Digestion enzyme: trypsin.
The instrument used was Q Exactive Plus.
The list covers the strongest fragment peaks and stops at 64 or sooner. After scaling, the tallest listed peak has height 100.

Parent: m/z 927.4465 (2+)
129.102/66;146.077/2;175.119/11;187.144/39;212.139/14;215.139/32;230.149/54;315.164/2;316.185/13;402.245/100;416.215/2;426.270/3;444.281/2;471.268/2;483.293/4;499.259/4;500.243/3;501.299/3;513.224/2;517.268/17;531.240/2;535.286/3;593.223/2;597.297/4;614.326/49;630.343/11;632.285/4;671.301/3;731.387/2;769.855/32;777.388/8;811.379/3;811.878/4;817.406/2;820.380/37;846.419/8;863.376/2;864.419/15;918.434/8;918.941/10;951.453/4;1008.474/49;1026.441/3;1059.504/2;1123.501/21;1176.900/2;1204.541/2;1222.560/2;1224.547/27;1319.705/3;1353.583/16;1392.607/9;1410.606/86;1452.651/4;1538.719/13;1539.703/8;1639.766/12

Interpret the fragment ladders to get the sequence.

For the precursor at m/z 927.4465 in charge state 2+, the neutral mass is 1852.878 Da.

Reading the y ions from the C-terminus, with water plus a proton (19.018) as the start:
y1 175.119: +156.101 = R
y? 402.245: +227.126 = a gap, perhaps A + R, or L/I + N, or Q + V
y? 517.268: +115.023 = tentatively D
y? 614.326: +97.058 = P
y? 777.388: +163.062 = Y
y? 864.419: +87.031 = S
y? 951.453: +87.034 = S
y? 1008.474: +57.021 = G
y? 1123.501: +115.027 = D
y? 1224.547: +101.046 = T
y? 1353.583: +129.036 = E
y? 1410.606: +57.023 = G
y? 1538.719: +128.113 = K
y? 1639.766: +101.047 = T
Going from the last y ion to the whole peptide (MH+): 214.12 = a gap, perhaps L/I + T

b ladder (N-terminus first), start = proton (1.007):
b2 215.139: +214.132 = a gap, perhaps L/I + T
b3 316.185: +101.046 = T
b4 444.281: +128.096 = K
b5 501.299: +57.018 = G
b6 630.343: +129.044 = E
b7 731.387: +101.044 = T
b8 846.419: +115.032 = D
b? 1452.651: +606.232 = a gap (residues unknown)

Sequence with mass gaps: <gap 214.132>TKGETDGSSYP<gap 115.023><gap 227.126>R.

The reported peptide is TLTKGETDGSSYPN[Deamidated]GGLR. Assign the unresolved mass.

214.132: TL, 214.132 by calculation
115.023: N[Deamidated], 115.027 by calculation
227.126: GGL, 227.127 by calculation
Whole peptide: calculated 1852.880 Da, measured 1852.878.

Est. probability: 99%
Peak labels: y1 at 175.12 | y4 at 402.25 | y5 at 517.27 | y6 at 614.33 | y7 at 777.39 | y8 at 864.42 | y9 at 951.45 | y10 at 1008.47 | y11 at 1123.50 | y12 at 1224.55 | y13 at 1353.58 | y14 at 1410.61 | y15 at 1538.72 | y15++ at 769.86 | y16 at 1639.77 | y16++ at 820.38 | b2 at 215.14 | b3 at 316.19 | b4 at 444.28 | b5 at 501.30 | b6 at 630.34 | b7 at 731.39 | b8 at 846.42 | b14 at 1452.65 | y5-NH3 at 500.24 | y6-NH3 at 597.30 | y14-H2O at 1392.61 | y16-H2O++ at 811.38 | b4-H2O at 426.27 | b5-H2O at 483.29 | b11-H2O at 1059.50 | b12-H2O at 1222.56 | a2 at 187.14 | prec-H2O++ at 918.43 | prec-NH3++ at 918.94 | TK-H2O internal at 212.14 | TK internal at 230.15 | KGE internal at 315.16 | TKGE internal at 416.22 | y16-H2O++ 13C at 811.88